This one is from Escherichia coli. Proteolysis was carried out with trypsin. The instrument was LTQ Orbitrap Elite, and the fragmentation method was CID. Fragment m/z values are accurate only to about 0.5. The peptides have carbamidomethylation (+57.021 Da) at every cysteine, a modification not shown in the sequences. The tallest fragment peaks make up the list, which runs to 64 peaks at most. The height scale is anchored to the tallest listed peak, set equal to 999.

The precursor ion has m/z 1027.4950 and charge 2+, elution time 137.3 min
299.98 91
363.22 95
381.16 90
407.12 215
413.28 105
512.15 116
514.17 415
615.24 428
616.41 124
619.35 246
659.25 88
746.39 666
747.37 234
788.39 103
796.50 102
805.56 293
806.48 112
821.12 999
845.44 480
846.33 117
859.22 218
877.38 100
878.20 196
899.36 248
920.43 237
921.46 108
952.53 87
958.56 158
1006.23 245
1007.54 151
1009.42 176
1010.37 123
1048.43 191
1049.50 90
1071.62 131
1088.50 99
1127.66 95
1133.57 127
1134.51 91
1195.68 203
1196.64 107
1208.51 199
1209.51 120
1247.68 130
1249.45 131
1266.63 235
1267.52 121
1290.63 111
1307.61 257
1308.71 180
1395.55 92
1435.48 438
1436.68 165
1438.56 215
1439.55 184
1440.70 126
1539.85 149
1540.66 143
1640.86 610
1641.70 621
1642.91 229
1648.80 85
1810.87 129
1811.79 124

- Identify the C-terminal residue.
  Lysine, symbol K.

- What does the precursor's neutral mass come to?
  2052.975 Da, calculated as (m/z − 1.00728) × 2.

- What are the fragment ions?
  y(3) (407.12), y(5) (619.35), y(7) (805.56), y(8) (920.43), y(9) (1048.43), y(10) (1195.68), y(11) (1266.63), y(12) (1395.55), b(6) (659.25), b(8) (859.22), b(9) (1006.23), b(11) (1249.45), b(13) (1435.48), b(16) (1810.87), b(4)-H2O (381.16), b(5)-H2O (512.15), b(7) or y(7)-NH3 (788.39), y(7) M+1 (806.48), y(8) M+1 (921.46), y(9) M+1 (1049.50), y(10) M+1 (1196.64), y(11) M+1 (1267.52), b(13) M+1 (1436.68), b(16) M+1 (1811.79)

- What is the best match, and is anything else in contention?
  (-17.03)-QVTSMEEAFKDADIVYPK, probability 99%

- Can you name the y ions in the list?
  y3, y5, y7, y8, y9, y10, y11 and y12.

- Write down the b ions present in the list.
  b6, b8, b9, b11, b13 and b16.